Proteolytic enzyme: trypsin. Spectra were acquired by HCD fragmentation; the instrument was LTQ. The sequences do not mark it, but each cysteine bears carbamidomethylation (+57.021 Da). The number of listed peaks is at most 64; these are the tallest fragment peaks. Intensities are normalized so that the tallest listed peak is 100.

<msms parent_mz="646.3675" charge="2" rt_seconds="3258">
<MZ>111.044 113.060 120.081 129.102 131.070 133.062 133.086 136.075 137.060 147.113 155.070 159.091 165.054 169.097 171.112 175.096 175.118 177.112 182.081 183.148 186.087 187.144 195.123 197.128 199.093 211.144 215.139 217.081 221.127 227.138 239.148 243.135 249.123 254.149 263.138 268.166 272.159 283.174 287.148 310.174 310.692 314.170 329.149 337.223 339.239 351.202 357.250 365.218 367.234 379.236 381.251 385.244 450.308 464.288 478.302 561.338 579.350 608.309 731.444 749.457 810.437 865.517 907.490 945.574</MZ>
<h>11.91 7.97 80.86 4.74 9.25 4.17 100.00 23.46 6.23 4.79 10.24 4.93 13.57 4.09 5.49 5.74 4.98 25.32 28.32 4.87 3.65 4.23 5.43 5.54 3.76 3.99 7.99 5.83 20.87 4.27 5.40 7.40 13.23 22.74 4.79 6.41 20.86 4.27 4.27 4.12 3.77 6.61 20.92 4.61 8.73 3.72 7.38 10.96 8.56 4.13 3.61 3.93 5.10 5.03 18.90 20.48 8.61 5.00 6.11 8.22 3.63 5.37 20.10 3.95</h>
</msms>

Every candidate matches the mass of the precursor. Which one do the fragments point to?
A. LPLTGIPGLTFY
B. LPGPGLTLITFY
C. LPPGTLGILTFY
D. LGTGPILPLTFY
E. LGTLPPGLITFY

Answer: E, LGTLPPGLITFY.

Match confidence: 0.95
Marked peaks: 182.081: y1+; 329.149: y2+; 810.437: y7+; 907.490: y8+; 171.112: b2+; 272.159: b3+; 385.244: b4+; 579.350: b6+; 749.457: b8+; 254.149: b3-H2O+; 367.234: b4-H2O+; 464.288: b5-H2O+; 561.338: b6-H2O+; 731.444: b8-H2O+; 945.574: b10-H2O+; 357.250: a4+; 183.148: internal-LP-CO; 187.144: internal-TL-CO; 197.128: internal-TL-H2O; 211.144: internal-LP; 215.139: internal-TL; 221.127: internal-TF-CO; 249.123: internal-TF; 268.166: internal-PGL; 365.218: internal-LPPG; 381.251: internal-PGLI; 478.302: internal-PPGLI; 120.081: F immonium; 136.075: Y immonium